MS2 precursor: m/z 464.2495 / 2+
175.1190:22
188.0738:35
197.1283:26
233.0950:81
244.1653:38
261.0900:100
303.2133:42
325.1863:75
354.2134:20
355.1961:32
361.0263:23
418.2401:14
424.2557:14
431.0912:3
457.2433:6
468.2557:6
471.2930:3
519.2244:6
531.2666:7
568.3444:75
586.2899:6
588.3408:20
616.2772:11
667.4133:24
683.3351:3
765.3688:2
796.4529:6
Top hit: MEVPVQPK 90%
Mods: none
Molecular formula: C41H70N10O12S
Calculated mass: 926.4895 Da
Mass error: -5.5 ppm
Explained intensity: 71%
Cleavages seen: 5 of 7
Protein: Meprin A subunit (mep1a.2, A0A1S3MAL5)
Species: Salmo salar
Measured neutral mass: 926.484 Da
Stretches of unproven order: V5-Q6, P7-K8
Peak labels: 244.1653 -> y2, 471.2930 -> y4, 568.3444 -> y5, 667.4133 -> y6, 796.4529 -> y7, 261.0900 -> b2, 354.2134 -> y3-H2O, 355.1961 -> y3-NH3, 233.0950 -> a2, 197.1283 -> internal-VP, 325.1863 -> internal-PVQ, 424.2557 -> internal-VPVQ

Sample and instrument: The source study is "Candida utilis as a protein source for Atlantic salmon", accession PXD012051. The sample is from Salmo salar. Plasma diluted to 40 µg protein, in-solution trypsin digestion, ZipTip C18 cleanup; nanoLC on 50 cm Acclaim PepMap C18 coupled to Q Exactive, DDA top-10 HCD, label-free MS1 quantification with MaxQuant. The proteins had been digested by trypsin. Acquisition was done on Q Exactive.